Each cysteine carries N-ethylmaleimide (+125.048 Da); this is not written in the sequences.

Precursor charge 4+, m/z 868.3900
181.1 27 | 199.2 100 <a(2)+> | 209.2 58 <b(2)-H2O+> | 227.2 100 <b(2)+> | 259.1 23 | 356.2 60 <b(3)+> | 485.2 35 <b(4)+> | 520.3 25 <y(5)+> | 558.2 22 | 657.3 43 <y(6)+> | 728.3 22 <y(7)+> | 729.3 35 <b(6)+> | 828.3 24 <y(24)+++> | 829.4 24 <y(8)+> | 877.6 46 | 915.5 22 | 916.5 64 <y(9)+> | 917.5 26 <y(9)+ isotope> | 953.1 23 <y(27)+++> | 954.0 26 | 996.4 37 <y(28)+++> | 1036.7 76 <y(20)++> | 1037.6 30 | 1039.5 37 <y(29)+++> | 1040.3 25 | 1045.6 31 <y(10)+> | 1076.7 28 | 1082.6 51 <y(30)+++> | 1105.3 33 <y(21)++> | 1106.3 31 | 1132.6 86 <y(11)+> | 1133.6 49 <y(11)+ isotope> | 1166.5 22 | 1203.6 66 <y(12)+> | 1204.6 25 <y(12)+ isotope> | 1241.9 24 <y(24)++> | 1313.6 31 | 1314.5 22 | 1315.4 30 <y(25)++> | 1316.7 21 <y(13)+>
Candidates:
* (ac)-LAEEEDLFDSAHPEEGDLDLASESTAHAQSSK - 0.85
Monoisotopic mass: 3469.5281 Da | Precursor error: +0.8 ppm | Explained intensity: 77% | Backbone bonds with an ion: 18 of 31

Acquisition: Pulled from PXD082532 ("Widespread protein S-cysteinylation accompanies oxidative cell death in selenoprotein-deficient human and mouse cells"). The study covers Homo sapiens and Mus musculus. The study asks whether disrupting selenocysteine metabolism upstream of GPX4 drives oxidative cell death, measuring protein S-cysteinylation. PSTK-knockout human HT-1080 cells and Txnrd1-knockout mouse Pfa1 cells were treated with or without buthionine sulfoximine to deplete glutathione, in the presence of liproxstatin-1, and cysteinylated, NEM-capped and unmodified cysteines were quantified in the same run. enzyme=trypsin. Acquired on Orbitrap Fusion Lumos with HCD. Fragment masses are of low resolution, good to about 0.5 m/z.